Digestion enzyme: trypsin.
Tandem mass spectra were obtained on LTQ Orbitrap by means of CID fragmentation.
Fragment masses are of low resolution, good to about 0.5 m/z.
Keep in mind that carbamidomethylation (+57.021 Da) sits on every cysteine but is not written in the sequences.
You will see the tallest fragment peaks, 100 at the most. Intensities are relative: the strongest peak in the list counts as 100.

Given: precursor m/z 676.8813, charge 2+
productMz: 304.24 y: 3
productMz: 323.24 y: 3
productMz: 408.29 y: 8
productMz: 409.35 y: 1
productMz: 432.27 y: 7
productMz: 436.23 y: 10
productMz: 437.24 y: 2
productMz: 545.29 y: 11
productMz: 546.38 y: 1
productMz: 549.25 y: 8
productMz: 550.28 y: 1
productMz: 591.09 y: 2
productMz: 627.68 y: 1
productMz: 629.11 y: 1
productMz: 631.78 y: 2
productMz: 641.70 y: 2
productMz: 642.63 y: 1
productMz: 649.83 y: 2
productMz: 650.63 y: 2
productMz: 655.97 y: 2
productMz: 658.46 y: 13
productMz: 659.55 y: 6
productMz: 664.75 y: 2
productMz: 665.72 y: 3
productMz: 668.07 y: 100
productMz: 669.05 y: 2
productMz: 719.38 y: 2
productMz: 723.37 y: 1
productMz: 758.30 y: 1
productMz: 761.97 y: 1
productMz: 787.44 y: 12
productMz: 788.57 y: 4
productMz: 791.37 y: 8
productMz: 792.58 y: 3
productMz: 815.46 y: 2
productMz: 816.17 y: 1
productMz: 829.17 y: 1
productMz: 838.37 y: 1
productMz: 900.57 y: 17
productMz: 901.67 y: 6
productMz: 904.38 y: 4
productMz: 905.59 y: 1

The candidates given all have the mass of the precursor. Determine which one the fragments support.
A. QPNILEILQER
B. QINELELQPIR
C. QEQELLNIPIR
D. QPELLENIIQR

Option A, QPNILEILQER. b and y ions that find a matching peak: 6 for A, 0 for B, 1 for C and 0 for D.

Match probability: 0.99
Peak identities: y2 304.24 | b3-NH3 323.24 | y3 432.27 | b4-NH3 436.23 | b4-NH3 13C 437.24 | y4 545.29 | y4 13C 546.38 | b5-NH3 549.25 | b5-NH3 13C 550.28 | y5 658.46 | y5 13C 659.55 | parent-H2O^2+ 668.07 | y6 787.44 | y6 13C 788.57 | b7-NH3 791.37 | y7 900.57 | y7 13C 901.67